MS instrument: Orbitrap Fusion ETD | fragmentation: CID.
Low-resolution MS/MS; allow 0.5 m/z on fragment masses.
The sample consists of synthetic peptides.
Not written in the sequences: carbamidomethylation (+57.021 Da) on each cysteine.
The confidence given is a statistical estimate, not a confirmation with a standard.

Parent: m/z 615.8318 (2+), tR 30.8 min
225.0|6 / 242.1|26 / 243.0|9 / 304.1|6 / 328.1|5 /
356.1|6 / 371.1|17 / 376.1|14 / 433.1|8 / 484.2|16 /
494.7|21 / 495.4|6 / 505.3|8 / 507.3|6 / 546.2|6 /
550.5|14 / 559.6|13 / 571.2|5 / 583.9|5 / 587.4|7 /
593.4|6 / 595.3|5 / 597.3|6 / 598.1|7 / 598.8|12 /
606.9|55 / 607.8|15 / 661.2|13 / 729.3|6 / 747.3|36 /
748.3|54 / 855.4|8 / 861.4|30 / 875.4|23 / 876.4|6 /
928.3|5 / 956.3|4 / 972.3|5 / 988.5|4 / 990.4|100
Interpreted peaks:
y3 +TQK	376.1
y4 +E	505.3
y6 +EI	747.3
y7 +K	875.4
y8 +L	988.5
y8(2+)	494.7
y9(2+) +E	559.6
b2 +[+42.0106]-AE	243.0
b3 +L	356.1
b4 +K	484.2
b7 +EIE	855.4
b8 +T	956.3
y6-18	729.3
b2-18	225.0
b5-18	595.3
a3	328.1
a8	928.3
precursor-18(2+)	606.9
y7 isotope	876.4
Plausible peptides:
#1 [+42.0106]-AELKEIETQK 0.85
PTMs: acetylation on the N-terminus | Formula: C53H91N13O20 | Calculated monoisotopic mass: 1229.6503 Da | Precursor error: -1.0 ppm | Matched intensity: 42% | Order not fixed by the main ion series: E5-I6, Q9-K10